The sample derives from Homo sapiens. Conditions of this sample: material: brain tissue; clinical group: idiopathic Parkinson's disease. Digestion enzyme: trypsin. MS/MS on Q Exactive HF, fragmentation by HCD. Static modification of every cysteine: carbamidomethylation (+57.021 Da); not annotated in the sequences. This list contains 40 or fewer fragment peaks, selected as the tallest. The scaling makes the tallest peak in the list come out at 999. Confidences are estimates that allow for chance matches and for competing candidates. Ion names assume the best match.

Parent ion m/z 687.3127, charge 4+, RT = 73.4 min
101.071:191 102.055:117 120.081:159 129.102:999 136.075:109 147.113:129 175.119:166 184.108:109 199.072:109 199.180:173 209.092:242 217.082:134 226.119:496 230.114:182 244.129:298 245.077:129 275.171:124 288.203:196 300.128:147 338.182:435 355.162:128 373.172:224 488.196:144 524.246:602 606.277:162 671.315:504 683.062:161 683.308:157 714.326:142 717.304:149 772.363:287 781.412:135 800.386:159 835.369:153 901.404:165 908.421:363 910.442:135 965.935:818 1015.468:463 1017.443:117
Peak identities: 175.119 (y1) | 338.182 (y2) | 524.246 (y4) | 671.315 (y5) | 772.363 (y6) | 901.404 (y7) | 800.386 (y13(2+)) | 908.421 (y15(2+)) | 965.935 (y16(2+)) | 1015.468 (y17(2+)) | 244.129 (b2) | 373.172 (b3) | 488.196 (b4) | 717.304 (b6) | 226.119 (b2-18) | 355.162 (b3-18) | 683.062 (p-17(4+)) | 199.072 (internal-DT-18) | 217.082 (internal-DT) | 230.114 (internal-TQ) | 245.077 (internal-ED) | 101.071 (imm. Q) | 102.055 (imm. E) | 120.081 (imm. F) | 136.075 (imm. Y) | 683.308 (p-17(4+) iso1)
Leading candidate: DKEDTQVDSEARPMKDETFGEYR (almost certain)
Chemical formula: C114H176N32O45S; Monoisotopic mass: 2745.2188 Da; Error: +1.1 ppm; Explained intensity: 70%; Backbone bonds with an ion: 13 of 22; Taxon: Homo sapiens; Residues whose order the peaks leave open: D1-K2, T5-Q6, S9-E10, A11-D16, G20-E21